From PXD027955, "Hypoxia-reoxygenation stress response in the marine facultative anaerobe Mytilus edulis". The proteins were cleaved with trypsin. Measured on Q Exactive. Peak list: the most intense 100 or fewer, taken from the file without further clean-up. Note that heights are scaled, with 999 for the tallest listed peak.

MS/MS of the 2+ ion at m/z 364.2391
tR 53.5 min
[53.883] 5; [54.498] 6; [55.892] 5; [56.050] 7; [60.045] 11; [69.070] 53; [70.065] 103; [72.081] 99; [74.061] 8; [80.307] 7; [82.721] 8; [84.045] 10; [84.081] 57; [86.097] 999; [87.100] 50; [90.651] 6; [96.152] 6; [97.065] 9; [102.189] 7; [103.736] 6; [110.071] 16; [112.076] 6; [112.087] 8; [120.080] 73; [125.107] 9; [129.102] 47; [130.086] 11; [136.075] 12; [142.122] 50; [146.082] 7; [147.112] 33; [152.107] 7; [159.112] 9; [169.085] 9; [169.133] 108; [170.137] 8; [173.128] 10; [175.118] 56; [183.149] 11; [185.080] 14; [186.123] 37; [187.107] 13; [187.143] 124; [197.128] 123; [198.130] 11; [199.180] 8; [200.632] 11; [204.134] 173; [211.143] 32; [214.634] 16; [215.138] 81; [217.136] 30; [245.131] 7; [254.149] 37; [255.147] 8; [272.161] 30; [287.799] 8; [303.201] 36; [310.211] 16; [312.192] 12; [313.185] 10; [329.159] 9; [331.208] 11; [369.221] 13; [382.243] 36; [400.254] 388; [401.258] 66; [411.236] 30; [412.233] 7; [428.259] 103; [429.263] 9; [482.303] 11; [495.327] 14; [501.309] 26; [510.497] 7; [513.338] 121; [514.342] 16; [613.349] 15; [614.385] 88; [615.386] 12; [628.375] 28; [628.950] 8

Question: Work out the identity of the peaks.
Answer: 86.097 -> immonium L/I, 400.254 -> y4, 204.134 -> y2, 187.143 -> a2, 197.128 -> b2-H2O, 513.338 -> y5, 70.065 -> immonium P, 72.081 -> immonium V, 614.385 -> y6, 215.138 -> b2, 401.258 -> y4 13C, 84.081 -> immonium K-NH3, 87.100 -> immonium L/I 13C, 129.102 -> y1-H2O, 186.123 -> y2-H2O, 254.149 -> int PVG, 382.243 -> y4-H2O, 303.201 -> y3, 147.112 -> y1, 211.143 -> int LP, 514.342 -> y5 13C, 310.211 -> b3-H2O, 187.107 -> y2-NH3, 312.192 -> int TLP, 615.386 -> y6 13C, 183.149 -> int LP-CO, 200.632 -> y4++, 130.086 -> y1-NH3, 198.130 -> b2-H2O 13C, 74.061 -> immonium T

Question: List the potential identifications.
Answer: ITLPVGK (confident, 99%)